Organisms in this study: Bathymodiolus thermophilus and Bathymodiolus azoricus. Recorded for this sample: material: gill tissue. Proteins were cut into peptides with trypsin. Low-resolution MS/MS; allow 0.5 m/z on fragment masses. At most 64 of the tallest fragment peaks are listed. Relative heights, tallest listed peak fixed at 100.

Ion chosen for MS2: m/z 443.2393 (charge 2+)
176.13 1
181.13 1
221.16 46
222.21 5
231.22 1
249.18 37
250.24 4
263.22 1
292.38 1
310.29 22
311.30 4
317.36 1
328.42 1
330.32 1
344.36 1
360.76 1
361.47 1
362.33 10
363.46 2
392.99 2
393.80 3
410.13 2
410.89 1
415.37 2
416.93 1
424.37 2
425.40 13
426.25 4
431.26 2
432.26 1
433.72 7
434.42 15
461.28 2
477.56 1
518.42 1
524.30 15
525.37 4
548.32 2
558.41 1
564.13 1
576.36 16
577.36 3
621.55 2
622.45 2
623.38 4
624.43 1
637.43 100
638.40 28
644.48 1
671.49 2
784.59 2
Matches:
1. TFLVDYK, 99%
Mods: none; Molecular formula: C43H64N8O12; Matched intensity: 82%; Backbone bonds with an ion: 5 of 6; Precursor neutral mass: 884.464 Da; Order taken from the database: Y6-K7
Peaks accounted for:
176.13 1 unknown
181.13 1 unknown
221.16 46 a2
222.21 5 unknown
231.22 1 unknown
249.18 37 b2
250.24 4 unknown
263.22 1 unknown
292.38 1 unknown
310.29 22 y2
311.30 4 unknown
317.36 1 unknown
328.42 1 unknown
330.32 1 unknown
344.36 1 unknown
360.76 1 unknown
361.47 1 unknown
362.33 10 b3
363.46 2 b3 isotope
392.99 2 unknown
393.80 3 unknown
410.13 2 unknown
410.89 1 unknown
415.37 2 unknown
416.93 1 unknown
424.37 2 unknown
425.40 13 y3
426.25 4 y3 isotope
431.26 2 unknown
432.26 1 unknown
433.72 7 unknown
434.42 15 p-H2O++
461.28 2 unknown
477.56 1 unknown
518.42 1 unknown
524.30 15 y4
525.37 4 y4 isotope
548.32 2 unknown
558.41 1 unknown
564.13 1 unknown
576.36 16 b5
577.36 3 b5 isotope
621.55 2 unknown
622.45 2 unknown
623.38 4 unknown
624.43 1 unknown
637.43 100 y5
638.40 28 y5 isotope
644.48 1 unknown
671.49 2 unknown
784.59 2 y6